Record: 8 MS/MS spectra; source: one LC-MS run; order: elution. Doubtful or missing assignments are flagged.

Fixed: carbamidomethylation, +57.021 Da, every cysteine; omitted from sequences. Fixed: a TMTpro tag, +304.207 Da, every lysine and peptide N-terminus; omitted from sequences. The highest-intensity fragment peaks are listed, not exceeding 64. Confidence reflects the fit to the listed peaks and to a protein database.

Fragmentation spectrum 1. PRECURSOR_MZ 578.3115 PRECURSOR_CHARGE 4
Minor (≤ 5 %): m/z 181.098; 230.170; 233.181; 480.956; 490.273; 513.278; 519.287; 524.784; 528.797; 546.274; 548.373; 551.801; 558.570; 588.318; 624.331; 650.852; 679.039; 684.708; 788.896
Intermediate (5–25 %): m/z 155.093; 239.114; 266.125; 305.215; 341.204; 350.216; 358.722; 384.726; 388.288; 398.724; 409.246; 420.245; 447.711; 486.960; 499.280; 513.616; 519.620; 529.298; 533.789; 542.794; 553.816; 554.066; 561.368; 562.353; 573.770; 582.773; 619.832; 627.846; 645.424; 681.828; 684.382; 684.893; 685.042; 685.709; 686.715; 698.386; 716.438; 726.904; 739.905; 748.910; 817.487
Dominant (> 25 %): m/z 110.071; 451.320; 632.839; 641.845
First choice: RTHS[+79.9663]AGTSPTITHQK [0.60]; alternatively RT[+79.9663]HSAGTSPTITHQK [0.40]
Measured neutral mass: 2309.217 Da
Fragment annotation for the leading candidate:
imm H: 110.071
internal TH: 239.114
internal HQ: 266.125
tag ion: 305.215
b3^2+: 350.216
y3^2+: 358.722
b4-H3PO4^2+: 384.726
y4^2+: 409.246
b5-H3PO4^2+: 420.245
y1: 451.320
b7-H3PO4^2+: 499.280
b8-H3PO4^2+: 542.794
precursor-H3PO4^4+: 553.816
precursor-H3PO4^4+ isotope: 554.066
y2-H2O: 561.368
b8-H2O^2+: 582.773
b10-H3PO4^2+: 641.845
b10-H2O^2+: 681.828
b11-H3PO4^2+: 698.386
y3: 716.438
b12-H3PO4^2+: 748.910
b12-H2O^2+: 788.896
y4: 817.487

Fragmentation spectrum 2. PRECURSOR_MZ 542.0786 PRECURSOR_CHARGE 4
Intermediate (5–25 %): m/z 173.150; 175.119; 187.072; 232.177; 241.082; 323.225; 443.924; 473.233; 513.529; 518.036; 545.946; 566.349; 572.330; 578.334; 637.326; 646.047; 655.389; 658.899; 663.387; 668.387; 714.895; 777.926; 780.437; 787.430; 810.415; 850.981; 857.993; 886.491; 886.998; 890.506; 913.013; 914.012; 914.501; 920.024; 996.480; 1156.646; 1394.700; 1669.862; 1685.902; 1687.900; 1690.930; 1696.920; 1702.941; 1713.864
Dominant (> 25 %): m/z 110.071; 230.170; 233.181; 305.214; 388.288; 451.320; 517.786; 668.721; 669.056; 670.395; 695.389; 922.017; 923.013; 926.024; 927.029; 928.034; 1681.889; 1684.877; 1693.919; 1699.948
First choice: KKGEDEDK [0.90]
PTMs: only the fixed ones
Error: +0.3 ppm
Cleavages seen: 6 of 7
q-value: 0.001
Measured neutral mass: 2164.285 Da
Fragment annotation:
tag ion: 305.214
y1: 451.320
y2: 566.349
b7^3+: 572.330
y3: 695.389
y7^2+: 714.895
y4: 810.415
b7^2+: 857.993
y6: 996.480

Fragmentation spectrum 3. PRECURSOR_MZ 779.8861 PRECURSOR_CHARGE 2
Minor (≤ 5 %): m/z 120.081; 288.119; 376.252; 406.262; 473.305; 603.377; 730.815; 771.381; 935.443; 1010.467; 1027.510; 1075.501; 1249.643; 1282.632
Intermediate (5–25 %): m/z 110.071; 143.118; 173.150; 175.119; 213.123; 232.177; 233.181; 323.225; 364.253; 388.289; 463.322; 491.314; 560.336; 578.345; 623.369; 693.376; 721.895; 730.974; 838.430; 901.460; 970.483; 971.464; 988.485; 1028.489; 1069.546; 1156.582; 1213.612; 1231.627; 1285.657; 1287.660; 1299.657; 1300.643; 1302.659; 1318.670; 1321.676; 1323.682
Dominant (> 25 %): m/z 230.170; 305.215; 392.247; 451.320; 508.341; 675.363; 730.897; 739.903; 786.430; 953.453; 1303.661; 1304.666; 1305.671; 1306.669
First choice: SVS[+79.9663]DYDGK [0.99]
PTMs: phosphorylation on S3
Error: +0.2 ppm
Cleavages seen: 7 of 7
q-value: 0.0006
Measured neutral mass: 1557.758 Da
Fragment annotation:
tag ion: 305.215
a1: 364.253
b1: 392.247
y1: 451.320
a2: 463.322
b2-H2O: 473.305
b2: 491.314
y2: 508.341
b3-H3PO4: 560.336
y3: 623.369
b4-H3PO4: 675.363
precursor-H3PO4^2+: 730.897
y4: 786.430
b5-H3PO4: 838.430
y5: 901.460
b6-H3PO4: 953.453
y6-H3PO4: 970.483
b7-H3PO4: 1010.467
y7-H3PO4: 1069.546

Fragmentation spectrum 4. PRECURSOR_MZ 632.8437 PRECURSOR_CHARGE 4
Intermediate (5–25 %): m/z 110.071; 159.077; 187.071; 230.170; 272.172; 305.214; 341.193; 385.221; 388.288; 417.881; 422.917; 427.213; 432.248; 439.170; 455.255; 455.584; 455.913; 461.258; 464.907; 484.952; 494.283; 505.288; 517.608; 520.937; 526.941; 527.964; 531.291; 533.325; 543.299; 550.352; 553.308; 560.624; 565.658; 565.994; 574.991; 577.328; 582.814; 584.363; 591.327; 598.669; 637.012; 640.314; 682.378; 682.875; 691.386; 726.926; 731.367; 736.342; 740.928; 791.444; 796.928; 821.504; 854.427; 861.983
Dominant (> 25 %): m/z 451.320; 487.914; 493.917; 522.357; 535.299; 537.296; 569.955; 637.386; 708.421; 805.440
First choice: RTES[+79.9663]RQHLSVELADAK [0.65]; alternatively RT[+79.9663]ESRQHLSVELADAK [0.35]
Measured neutral mass: 2527.346 Da
Fragment annotation for the leading candidate:
imm H: 110.071
internal AD-CO: 159.077
internal AD: 187.071
tag ion: 305.214
b7^3+: 427.213
y1: 451.320
b8^3+: 464.907
b9^3+: 493.917
y2: 522.357
b10^3+: 526.941
b11^3+: 569.955
b7-H3PO4^2+: 591.327
y3: 637.386
b7^2+: 640.314
y4: 708.421
b9-H2O^2+: 731.367
b11-H3PO4^2+: 805.440
y5: 821.504
b11^2+: 854.427
b12-H3PO4^2+: 861.983

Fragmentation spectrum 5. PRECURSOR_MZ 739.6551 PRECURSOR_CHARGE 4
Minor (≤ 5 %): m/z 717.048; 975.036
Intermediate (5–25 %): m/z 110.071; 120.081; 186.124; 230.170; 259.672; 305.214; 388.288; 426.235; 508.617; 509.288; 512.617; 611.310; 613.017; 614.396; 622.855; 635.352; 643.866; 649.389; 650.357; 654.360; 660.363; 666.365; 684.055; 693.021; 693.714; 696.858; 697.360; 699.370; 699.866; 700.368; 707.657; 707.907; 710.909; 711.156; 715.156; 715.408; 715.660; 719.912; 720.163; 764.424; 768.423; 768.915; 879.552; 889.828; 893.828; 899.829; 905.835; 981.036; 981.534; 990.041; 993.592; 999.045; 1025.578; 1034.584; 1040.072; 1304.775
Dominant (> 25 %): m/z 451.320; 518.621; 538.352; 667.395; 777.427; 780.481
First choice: GRLPNNSSRPST[+79.9663]PTINVLESK [0.65]; alternatively GRLPNNSSRPS[+79.9663]TPTINVLESK [0.20]; alternatively something unlisted [0.15]
Measured neutral mass: 2954.591 Da
Fragment annotation for the leading candidate:
b2^2+: 259.672
tag ion: 305.214
internal PTIN: 426.235
y1: 451.320
y2: 538.352
b3-NH3: 614.396
b9-NH3^2+: 635.352
b9^2+: 643.866
y3-H2O: 649.389
y3: 667.395
b16^3+: 693.021
precursor-H3PO4^4+: 715.156
precursor-H3PO4^4+ isotope: 715.408
precursor-H3PO4^4+ 2nd isotope: 715.660
b12-H3PO4^2+: 777.427
y4: 780.481
y5: 879.552
b16-H3PO4^2+: 990.041
y6: 993.592
b7-H2O: 1025.578
y9: 1304.775

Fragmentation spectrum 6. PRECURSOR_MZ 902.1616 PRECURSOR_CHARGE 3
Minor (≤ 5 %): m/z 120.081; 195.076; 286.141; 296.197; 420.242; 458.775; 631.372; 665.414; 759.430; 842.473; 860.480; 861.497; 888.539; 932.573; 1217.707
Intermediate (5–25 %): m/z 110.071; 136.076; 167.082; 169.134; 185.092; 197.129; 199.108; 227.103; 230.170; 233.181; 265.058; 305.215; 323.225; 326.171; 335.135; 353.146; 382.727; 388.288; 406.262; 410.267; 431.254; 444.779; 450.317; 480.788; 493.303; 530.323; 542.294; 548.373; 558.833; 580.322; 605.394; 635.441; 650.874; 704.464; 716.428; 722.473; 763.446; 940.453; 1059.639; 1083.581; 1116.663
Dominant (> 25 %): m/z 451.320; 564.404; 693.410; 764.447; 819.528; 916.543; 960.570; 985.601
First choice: TSSLAPVVGTTTTTPS[+79.9663]PSAIK [0.99]
PTMs: phosphorylation on S16
Error: +1.4 ppm
Cleavages seen: 15 of 20
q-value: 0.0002
Measured neutral mass: 2703.463 Da
Fragment annotation:
internal PS-H2O: 167.082
internal PV-CO: 169.134
internal PS: 185.092
internal PV: 197.129
internal TP: 199.108
internal PS[+79.9663]: 265.058
internal PVV: 296.197
tag ion: 305.215
b1: 406.262
y5^2+: 410.267
y6-H3PO4^2+: 444.779
y1: 451.320
y7^2+: 542.294
y2: 564.404
b3: 580.322
y3: 635.441
a4: 665.414
b4: 693.410
y4-H2O: 704.464
y4: 722.473
b5: 764.447
y5: 819.528
b6: 861.497
a7: 932.573
b7: 960.570
y7-H3PO4: 985.601
b8: 1059.639
y7: 1083.581
b9: 1116.663
b10: 1217.707

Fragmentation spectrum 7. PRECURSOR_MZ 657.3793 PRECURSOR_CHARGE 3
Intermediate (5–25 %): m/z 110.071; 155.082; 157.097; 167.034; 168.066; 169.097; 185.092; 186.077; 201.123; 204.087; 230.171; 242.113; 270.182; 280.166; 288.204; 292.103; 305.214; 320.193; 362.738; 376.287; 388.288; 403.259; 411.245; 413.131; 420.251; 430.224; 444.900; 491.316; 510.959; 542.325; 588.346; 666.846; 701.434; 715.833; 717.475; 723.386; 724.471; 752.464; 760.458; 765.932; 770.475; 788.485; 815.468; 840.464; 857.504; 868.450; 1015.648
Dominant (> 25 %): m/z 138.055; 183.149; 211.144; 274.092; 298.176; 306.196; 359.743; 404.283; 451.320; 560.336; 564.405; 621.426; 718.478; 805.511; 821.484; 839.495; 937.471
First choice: VSS[+79.9663]PLSPLSPGIK [0.98]
PTMs: phosphorylation on S3
Error: +0.7 ppm
Cleavages seen: 9 of 12
Measured neutral mass: 1969.116 Da
Fragment annotation:
internal PG: 155.082
internal SP-CO: 157.097
internal PL-CO: 183.149
internal SP: 185.092
internal LS: 201.123
internal PL: 211.144
internal SPG: 242.113
internal PLS-H2O: 280.166
internal PLS: 298.176
tag ion: 305.214
y4^2+: 359.743
a1: 376.287
y5^2+: 403.259
b1: 404.283
y1: 451.320
b2: 491.316
b3-H3PO4: 560.336
y2: 564.405
y3: 621.426
y4: 718.478
b5-H3PO4: 770.475
y5-NH3: 788.485
y5: 805.511
b6-H3PO4: 857.504
b5: 868.450
b6-H2O: 937.471
y7: 1015.648

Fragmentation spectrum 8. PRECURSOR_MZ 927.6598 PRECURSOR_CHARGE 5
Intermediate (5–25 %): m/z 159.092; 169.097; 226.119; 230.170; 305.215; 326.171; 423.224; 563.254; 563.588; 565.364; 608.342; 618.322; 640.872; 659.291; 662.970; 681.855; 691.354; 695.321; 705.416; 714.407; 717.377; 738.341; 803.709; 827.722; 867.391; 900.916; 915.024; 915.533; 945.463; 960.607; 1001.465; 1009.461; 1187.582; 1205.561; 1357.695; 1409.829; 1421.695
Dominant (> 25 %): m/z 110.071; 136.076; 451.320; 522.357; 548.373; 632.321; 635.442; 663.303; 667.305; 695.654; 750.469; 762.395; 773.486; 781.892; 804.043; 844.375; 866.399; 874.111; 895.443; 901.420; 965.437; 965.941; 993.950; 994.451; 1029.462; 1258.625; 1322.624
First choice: CSDAAGYPHATHDLEGPPLDAYSIQGQHTIS[+79.9663]PLDLAK [0.70]; alternatively CSDAAGYPHATHDLEGPPLDAY[+79.9663]SIQGQHTISPLDLAK [0.05]; alternatively CSDAAGYPHATHDLEGPPLDAYSIQGQHT[+79.9663]ISPLDLAK [0.05]; alternatively something unlisted [0.20]
Measured neutral mass: 4633.263 Da
Fragment annotation for the leading candidate:
imm H: 110.071
imm Y: 136.076
tag ion: 305.215
internal PLD: 326.171
internal PPLD: 423.224
y1: 451.320
y2: 522.357
b13^3+: 563.254
b13^3+ isotope: 563.588
y3: 635.442
internal PHATHD: 659.291
b16^3+: 662.970
b16^3+ isotope: 663.303
b3: 667.305
b17^3+: 695.321
b17^3+ isotope: 695.654
b4: 738.341
y4: 750.469
b20^3+: 803.709
b13^2+: 844.375
b6: 866.399
b14^2+: 900.916
b14^2+ isotope: 901.420
y6: 960.607
b15^2+: 965.437
b15^2+ isotope: 965.941
b16^2+: 993.950
b16^2+ isotope: 994.451
a7: 1001.465
b7: 1029.462

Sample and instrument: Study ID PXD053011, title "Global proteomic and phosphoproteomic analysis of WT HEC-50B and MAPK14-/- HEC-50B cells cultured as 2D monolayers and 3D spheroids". This one is from Homo sapiens. The sample: strain: HEC-50B; material: cells; time: 12 days culture; extract: phosphopeptides (Fe-NTA enrichment); mixed conditions: wild type and MAPK14 knockout, 2D monolayer and 3D spheroid; fraction: 4. Protein digestion was performed with trypsin. Instrument and fragmentation method: Orbitrap Exploris 480, HCD.